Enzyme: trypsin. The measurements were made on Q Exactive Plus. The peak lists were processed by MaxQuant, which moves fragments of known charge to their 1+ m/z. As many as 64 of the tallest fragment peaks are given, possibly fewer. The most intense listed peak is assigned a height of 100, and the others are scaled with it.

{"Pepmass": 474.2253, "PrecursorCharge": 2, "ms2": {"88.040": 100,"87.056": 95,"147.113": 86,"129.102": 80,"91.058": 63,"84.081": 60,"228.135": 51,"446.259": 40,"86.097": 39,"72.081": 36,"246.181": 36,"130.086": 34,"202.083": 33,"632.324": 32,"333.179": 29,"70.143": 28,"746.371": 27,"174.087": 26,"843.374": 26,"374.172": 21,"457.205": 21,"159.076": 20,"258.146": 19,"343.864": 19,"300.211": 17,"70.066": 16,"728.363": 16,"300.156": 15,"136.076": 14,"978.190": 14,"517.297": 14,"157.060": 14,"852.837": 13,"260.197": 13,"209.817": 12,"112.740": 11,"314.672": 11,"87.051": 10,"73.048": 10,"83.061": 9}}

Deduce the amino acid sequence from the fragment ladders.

The uncharged mass of the precursor at m/z 474.2253 (2+) is 946.436 Da.

The y-ion series, read from the C-terminus, with a start of 19.018 (water plus a proton):
y1 147.113: +128.095 = K
y2 333.179: +186.066 = E(+57.02)
y3 446.259: +113.080 = L/I
y4 517.297: +71.038 = A
y5 632.324: +115.027 = D
y6 746.371: +114.047 = N
Final y -> MH+: 201.07 = a gap that may be N + S (this step gives no order)

From these steps alone: [gap 201.07]NDALE[Carbamidomethyl]K. L stands for leucine or isoleucine, which have the same mass.

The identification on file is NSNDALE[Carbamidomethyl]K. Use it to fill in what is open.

201.07: NS, 201.075 by calculation
Whole peptide: calculated 946.436 Da, measured 946.436.

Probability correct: 0.90
Peak identities:
  147.113 y1
  333.179 y2
  446.259 y3
  517.297 y4
  632.324 y5
  746.371 y6
  202.083 b2
  129.102 y1-H2O
  130.086 y1-NH3
  728.363 y6-H2O
  87.056 a1
  174.087 a2
  300.156 internal DAL
  84.081 imm(K-NH3)
  86.097 imm(L/I)
  88.040 imm(D)